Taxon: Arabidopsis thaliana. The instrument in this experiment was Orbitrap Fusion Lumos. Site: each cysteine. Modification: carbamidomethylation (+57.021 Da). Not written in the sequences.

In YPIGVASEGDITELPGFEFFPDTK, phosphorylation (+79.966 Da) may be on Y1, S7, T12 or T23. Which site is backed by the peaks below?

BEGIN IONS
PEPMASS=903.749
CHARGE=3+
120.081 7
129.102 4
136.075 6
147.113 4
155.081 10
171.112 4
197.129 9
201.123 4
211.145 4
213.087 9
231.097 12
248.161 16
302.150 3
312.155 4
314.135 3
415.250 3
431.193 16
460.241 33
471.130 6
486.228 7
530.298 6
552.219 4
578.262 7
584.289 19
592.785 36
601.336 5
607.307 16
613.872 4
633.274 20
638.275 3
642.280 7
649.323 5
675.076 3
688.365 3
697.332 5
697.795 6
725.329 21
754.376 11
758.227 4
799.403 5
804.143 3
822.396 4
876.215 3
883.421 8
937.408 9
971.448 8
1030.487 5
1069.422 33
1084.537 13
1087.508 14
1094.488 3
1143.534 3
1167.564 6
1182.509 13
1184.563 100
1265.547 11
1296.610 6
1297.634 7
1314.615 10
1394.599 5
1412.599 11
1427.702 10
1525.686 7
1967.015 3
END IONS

The observation of b10 at 1069.422 and b11 at 1182.509 is consistent with S7 and inconsistent with T12. The fragment evidence, b5 at 530.298 and b6 at 601.336, agrees with S7 but not with Y1. y4 at 460.241, y10²⁺ at 592.785 and y10 at 1184.563 can be explained by S7 but not by T23. The modified residue is S7: YPIGVAS(ph)EGDITELPGFEFFPDTK.

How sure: 0.98
Fragment annotation:
imm. F	120.081
y1-H2O	129.102
imm. Y	136.075
y1	147.113
int PG	155.081
int IG	171.112
int PI	211.145
int PD	213.087
int TE	231.097
y2	248.161
int PGF	302.150
int PDT	314.135
int PGFE	431.193
y4	460.241
b5	530.298
int PGFEF	578.262
y10²⁺	592.785
b6	601.336
y5	607.307
y11²⁺	649.323
int PGFEFF	725.329
y6	754.376
b8-H3PO4	799.403
y7	883.421
y8	1030.487
b10	1069.422
b11-H3PO4	1084.537
y9	1087.508
b11	1182.509
y10	1184.563
b12-H2O	1265.547
y11	1297.634
b13-H3PO4	1314.615
b13-H2O	1394.599
b13	1412.599
b14-H3PO4	1427.702
b14	1525.686